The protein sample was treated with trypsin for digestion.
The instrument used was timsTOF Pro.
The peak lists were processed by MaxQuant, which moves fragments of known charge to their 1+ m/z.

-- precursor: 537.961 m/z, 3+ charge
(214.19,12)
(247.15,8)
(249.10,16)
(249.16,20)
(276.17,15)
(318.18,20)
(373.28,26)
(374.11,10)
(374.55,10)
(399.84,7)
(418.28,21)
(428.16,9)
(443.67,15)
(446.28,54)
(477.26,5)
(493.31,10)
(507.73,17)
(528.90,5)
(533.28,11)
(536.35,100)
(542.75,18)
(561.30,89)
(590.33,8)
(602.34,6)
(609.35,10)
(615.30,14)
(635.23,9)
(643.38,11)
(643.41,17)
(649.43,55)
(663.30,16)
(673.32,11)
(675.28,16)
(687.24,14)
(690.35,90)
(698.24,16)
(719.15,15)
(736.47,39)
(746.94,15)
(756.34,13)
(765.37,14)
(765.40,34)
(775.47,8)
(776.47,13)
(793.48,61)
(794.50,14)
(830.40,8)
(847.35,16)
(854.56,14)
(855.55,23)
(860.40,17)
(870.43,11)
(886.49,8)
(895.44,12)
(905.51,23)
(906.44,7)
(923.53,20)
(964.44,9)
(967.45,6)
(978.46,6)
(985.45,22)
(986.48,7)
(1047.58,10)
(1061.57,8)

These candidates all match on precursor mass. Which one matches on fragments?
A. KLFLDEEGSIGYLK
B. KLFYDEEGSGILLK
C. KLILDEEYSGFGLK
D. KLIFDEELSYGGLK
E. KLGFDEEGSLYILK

KLGFDEEGSLYILK, option E.

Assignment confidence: 99%
Peak annotations: a2 = 214.19, int. LGF = 318.18, y3 = 373.28, a4 = 418.28, b4 = 446.28, y4 = 536.35, b5 = 561.30, y5 = 649.43, b6-NH3 = 673.32, b6 = 690.35, y6 = 736.47, y7-H2O = 775.47, y7-NH3 = 776.47, y7 = 793.48, y8-NH3 = 905.51